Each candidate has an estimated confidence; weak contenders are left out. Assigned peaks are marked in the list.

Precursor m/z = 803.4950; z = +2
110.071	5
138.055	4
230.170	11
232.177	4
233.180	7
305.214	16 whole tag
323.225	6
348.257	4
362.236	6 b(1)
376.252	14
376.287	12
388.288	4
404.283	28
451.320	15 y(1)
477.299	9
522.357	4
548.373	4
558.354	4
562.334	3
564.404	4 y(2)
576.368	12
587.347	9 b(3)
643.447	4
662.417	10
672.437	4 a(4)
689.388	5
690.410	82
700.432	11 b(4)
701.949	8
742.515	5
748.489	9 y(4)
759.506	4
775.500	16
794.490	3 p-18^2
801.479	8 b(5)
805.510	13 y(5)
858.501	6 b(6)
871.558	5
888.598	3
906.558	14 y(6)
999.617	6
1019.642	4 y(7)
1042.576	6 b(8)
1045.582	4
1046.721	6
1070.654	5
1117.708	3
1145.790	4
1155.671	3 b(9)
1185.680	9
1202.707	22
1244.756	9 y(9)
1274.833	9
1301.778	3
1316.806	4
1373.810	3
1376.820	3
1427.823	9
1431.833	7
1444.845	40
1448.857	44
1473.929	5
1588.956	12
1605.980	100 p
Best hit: [+304.2071]-GPQITGPSLK[+304.2071]
ID confidence: 99%
Mass error: +0.5 ppm | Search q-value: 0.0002

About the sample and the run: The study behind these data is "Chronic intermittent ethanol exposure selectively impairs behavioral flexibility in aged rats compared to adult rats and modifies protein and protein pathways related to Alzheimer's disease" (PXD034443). This one is from Rattus norvegicus. Recorded for this sample: material: hippocampus; time: aged (70 weeks old at start); tmt mix: ethanol gavage and water gavage rats; fraction: 11. Protease used: trypsin. Run on Q Exactive HF.